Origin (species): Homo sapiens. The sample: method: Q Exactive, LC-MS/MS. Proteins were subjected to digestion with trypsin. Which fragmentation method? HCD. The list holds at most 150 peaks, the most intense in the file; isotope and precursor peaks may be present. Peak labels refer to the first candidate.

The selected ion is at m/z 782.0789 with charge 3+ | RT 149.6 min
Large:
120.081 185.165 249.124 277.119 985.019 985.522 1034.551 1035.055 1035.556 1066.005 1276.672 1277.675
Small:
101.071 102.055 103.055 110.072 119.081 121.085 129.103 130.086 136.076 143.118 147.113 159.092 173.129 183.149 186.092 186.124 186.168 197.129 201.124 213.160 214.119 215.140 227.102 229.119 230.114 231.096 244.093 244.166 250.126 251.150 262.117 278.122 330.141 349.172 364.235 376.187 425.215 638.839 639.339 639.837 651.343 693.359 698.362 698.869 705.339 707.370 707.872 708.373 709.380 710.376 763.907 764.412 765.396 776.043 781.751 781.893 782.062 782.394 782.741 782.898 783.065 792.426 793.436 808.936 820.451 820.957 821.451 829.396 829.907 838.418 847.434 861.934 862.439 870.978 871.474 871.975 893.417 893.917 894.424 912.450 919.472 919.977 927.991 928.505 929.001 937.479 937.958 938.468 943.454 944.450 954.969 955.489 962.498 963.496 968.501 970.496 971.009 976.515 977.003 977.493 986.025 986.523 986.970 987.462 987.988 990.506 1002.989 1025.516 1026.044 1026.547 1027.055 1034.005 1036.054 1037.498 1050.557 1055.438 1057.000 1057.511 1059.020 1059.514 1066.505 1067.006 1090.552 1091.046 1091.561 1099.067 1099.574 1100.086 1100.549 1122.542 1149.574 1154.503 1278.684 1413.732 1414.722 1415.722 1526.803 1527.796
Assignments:
Imm-E: 102.055
Imm-H: 110.072
Imm-F: 120.081
Imm-F isotope: 121.085
y1-H2O: 129.103
y1-NH3: 130.086
y1: 147.113
internal-IV-CO: 185.165
internal-VN-CO: 186.124
internal-IV-CO isotope: 186.168
y3²⁺: 197.129
internal-EV-CO: 201.124
internal-IV: 213.160
internal-VN: 214.119
internal-TI: 215.140
internal-PE: 227.102
internal-EV: 229.119
a2: 249.124
a2 isotope: 250.126
internal-LH: 251.150
b2: 277.119
b2 isotope: 278.122
internal-NNT: 330.141
internal-ILH: 364.235
b3: 376.187
y10²⁺: 638.839
y10²⁺ isotope: 639.339
y10²⁺ 2nd isotope: 639.837
y11-H2O²⁺: 698.362
y11-H2O²⁺ isotope: 698.869
y11²⁺: 707.370
y11²⁺ isotope: 707.872
y11²⁺ 2nd isotope: 708.373
y12²⁺: 763.907
y12²⁺ isotope: 764.412
y13²⁺: 820.451
y13²⁺ isotope: 820.957
y6: 838.418
y14²⁺: 870.978
y14²⁺ isotope: 871.474
y14²⁺ 2nd isotope: 871.975
y7-H2O: 919.472
y15²⁺: 927.991
y7: 937.479
y16-NH3²⁺: 976.515
y16²⁺: 985.019
y16²⁺ isotope: 985.522
y16²⁺ 2nd isotope: 986.025
y16²⁺ 3rd isotope: 986.523
y17-NH3²⁺: 1026.044
y17-NH3²⁺ isotope: 1026.547
y17-NH3²⁺ 2nd isotope: 1027.055
y17²⁺: 1034.551
y17²⁺ isotope: 1035.055
y17²⁺ 2nd isotope: 1035.556
y17²⁺ 3rd isotope: 1036.054
b18-H2O²⁺: 1090.552
b18-H2O²⁺ isotope: 1091.046
y18²⁺: 1099.067
y18²⁺ isotope: 1099.574
y18²⁺ 2nd isotope: 1100.086
y10: 1276.672
y10 isotope: 1277.675
y10 2nd isotope: 1278.684
y11: 1413.732
y12: 1526.803
y12 isotope: 1527.796
Possible sequences: {"FEVNNTILHPEIVEC(+57.02)RVFK": 0.99}
Monoisotopic mass: 2343.2045 Da
Matched intensity: 68%
Bonds covered: 13 of 18
Protein match: Xaa-Pro dipeptidase (PEPD, P12955)
Position in protein: 169-187
Protein's organism: Homo sapiens
Residues whose order the peaks leave open: P10-I12, E14-R16, V17-F18